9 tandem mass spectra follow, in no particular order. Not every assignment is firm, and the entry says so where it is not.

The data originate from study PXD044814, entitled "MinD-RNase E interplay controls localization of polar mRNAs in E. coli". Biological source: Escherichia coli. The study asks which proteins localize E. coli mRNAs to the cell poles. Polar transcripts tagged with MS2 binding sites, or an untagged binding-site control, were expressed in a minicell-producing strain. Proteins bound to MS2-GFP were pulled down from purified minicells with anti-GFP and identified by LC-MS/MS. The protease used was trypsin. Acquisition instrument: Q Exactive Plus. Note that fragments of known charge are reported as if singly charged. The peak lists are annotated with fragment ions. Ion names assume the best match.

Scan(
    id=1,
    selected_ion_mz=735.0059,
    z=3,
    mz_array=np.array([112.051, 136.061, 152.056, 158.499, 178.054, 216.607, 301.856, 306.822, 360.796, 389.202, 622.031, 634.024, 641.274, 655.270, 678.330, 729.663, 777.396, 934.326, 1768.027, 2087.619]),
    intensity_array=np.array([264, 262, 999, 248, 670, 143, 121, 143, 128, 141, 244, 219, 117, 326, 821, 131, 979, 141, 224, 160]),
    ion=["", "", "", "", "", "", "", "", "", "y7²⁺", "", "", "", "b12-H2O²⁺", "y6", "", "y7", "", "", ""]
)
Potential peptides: {"QNGSETHEVESEVVGFNGQR": "weak"}

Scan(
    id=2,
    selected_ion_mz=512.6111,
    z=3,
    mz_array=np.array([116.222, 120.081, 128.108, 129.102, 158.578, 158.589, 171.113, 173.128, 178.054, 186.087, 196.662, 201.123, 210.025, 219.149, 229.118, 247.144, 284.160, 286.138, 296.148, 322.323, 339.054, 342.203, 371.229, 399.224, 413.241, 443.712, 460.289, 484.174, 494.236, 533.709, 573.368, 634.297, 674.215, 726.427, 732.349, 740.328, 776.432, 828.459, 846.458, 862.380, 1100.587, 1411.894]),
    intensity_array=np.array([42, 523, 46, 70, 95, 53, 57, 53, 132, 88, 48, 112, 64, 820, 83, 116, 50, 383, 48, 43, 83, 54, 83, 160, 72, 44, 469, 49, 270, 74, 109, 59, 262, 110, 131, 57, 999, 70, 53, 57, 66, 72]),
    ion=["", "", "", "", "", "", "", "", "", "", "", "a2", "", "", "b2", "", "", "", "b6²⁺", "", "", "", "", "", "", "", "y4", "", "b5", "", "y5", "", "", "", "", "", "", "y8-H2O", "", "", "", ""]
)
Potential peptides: {"DIHGAPVGDTLTLAR": "strong"}

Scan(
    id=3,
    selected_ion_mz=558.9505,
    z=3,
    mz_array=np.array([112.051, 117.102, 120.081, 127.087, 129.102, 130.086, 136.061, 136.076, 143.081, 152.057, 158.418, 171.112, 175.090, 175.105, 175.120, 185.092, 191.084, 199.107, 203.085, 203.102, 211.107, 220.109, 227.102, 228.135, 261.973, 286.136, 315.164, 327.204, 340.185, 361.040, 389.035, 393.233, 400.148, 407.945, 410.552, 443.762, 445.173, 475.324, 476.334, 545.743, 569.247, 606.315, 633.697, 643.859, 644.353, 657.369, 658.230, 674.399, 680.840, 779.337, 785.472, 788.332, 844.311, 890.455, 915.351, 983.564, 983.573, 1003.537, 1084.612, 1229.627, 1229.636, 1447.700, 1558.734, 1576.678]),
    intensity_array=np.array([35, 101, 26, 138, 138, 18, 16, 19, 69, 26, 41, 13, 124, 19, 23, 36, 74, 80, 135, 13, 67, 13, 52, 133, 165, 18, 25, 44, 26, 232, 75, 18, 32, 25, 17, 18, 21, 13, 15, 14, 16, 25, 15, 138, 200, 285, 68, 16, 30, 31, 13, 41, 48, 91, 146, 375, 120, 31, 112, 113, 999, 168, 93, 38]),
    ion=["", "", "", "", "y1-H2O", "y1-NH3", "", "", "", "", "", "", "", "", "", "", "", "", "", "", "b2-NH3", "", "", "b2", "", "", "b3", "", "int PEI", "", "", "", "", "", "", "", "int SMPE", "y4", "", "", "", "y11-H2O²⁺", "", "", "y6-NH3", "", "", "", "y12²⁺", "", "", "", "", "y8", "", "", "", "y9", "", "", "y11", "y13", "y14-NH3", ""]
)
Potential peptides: {"VQSMPEINDADKTVK": "strong"}

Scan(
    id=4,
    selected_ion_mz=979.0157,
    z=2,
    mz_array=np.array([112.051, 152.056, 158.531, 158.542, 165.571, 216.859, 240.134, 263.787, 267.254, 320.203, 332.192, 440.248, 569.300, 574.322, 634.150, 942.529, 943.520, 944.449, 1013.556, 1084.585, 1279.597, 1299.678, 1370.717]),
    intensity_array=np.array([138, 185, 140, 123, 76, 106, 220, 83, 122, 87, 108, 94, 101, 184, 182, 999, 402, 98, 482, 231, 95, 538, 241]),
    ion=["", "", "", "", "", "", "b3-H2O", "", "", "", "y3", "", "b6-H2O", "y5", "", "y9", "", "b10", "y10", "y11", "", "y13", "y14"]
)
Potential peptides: {"ASVIDTATNAAPGTILEANK": "strong"}

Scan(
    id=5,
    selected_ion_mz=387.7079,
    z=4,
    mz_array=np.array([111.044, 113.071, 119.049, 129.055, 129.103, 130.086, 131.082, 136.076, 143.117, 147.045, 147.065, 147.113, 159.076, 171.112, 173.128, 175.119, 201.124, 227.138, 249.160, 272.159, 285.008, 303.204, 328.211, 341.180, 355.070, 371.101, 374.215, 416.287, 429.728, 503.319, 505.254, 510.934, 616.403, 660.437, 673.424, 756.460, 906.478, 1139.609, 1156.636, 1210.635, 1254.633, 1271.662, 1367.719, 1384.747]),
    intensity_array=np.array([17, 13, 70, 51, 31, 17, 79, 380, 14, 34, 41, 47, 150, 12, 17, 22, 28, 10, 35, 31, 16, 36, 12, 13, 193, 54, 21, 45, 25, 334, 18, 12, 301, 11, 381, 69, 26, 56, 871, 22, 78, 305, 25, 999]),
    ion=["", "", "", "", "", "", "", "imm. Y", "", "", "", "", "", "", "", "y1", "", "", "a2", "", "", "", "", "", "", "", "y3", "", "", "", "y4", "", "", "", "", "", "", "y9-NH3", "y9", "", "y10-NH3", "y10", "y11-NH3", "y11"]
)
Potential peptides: {"YLDLRRPEMAQR": "very strong"}

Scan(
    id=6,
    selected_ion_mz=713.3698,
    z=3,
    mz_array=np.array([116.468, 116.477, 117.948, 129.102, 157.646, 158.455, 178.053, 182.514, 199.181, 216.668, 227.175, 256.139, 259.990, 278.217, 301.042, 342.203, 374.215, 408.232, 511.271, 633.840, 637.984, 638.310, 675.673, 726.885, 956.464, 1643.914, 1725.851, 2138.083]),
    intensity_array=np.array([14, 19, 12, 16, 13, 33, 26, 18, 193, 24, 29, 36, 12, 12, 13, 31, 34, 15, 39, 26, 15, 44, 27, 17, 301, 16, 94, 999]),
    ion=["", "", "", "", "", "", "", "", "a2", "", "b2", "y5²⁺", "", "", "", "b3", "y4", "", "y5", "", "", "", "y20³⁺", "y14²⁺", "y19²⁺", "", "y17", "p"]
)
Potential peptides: {"LIDASADKVQSGSQQVHAAGR": "strong"}

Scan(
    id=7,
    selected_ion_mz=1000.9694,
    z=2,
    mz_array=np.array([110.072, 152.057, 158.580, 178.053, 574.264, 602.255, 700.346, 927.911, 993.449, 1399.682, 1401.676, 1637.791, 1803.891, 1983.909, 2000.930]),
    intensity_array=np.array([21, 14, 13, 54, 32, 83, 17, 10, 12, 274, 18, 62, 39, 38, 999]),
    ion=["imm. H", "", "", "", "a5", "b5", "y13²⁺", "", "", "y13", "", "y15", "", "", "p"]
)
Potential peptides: {"TFDTHPEGLNQAEVESAR": "weak"}

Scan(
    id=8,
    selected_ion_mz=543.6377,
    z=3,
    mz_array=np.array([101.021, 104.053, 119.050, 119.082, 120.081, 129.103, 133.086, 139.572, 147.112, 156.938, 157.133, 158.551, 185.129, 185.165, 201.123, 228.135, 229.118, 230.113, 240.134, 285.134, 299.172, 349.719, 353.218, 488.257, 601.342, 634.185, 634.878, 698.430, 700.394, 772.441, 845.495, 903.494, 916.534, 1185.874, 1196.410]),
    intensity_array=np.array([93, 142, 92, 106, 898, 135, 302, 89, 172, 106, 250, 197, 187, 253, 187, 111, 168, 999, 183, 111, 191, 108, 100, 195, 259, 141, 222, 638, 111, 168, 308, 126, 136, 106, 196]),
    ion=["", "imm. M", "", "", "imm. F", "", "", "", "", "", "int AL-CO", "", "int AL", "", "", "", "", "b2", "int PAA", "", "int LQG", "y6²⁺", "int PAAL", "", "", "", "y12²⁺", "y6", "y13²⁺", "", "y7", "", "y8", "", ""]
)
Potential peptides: {"TQMPAALAFPLQGKR": "strong"}

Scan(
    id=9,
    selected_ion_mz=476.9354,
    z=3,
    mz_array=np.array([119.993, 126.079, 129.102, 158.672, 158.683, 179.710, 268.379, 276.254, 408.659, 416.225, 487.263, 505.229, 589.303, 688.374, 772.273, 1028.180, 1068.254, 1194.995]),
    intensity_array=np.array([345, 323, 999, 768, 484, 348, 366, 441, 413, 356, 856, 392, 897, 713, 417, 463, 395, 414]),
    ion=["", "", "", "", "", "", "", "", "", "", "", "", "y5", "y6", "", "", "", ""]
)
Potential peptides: {"KAGAAQTIVASQQR": "weak"}